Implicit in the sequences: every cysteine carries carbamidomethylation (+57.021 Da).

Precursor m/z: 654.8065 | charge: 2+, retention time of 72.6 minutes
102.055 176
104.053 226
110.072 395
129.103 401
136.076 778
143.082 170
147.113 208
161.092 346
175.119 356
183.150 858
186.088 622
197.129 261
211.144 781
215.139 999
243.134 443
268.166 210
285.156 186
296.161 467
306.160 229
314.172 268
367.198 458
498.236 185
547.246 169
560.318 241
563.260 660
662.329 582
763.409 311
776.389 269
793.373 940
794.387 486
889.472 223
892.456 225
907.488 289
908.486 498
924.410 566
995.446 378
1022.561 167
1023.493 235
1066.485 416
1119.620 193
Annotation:
175.12	y1 +R
306.16	y2 +M
563.26	y5 +GAE
662.33	y6 +V
793.37	y7 +M
924.41	y8 +M
995.45	y9 +A
1066.49	y10 +A
243.13	b2 +EL
314.17	b3 +A
296.16	b3-H2O
367.20	b4-H2O
102.06	a1
215.14	a2
143.08	AA internal
104.05	imm M
Hits:
#1 ELAAMMVGAEMR | 99%
PTMs: none
Formula: C53H93N15O17S3
Calculated mass: 1307.6036 Da
Explained intensity: 46%
Bonds covered: 8 of 11
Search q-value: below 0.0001
Protein match: Nucleoside ABC transporter ATP-binding protein (Pden_1763, A1B2W6)
Position in protein: 227-238

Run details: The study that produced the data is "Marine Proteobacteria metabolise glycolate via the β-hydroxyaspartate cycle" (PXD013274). Sampled organism(s): Paracoccus denitrificans PD1222. Experimental condition: strain: PD1222; material: cells; time: mid-exponential phase; extract: SDS lysate, tryptic peptides (SP3). For digestion, trypsin was used. Instrument for these spectra: Q Exactive.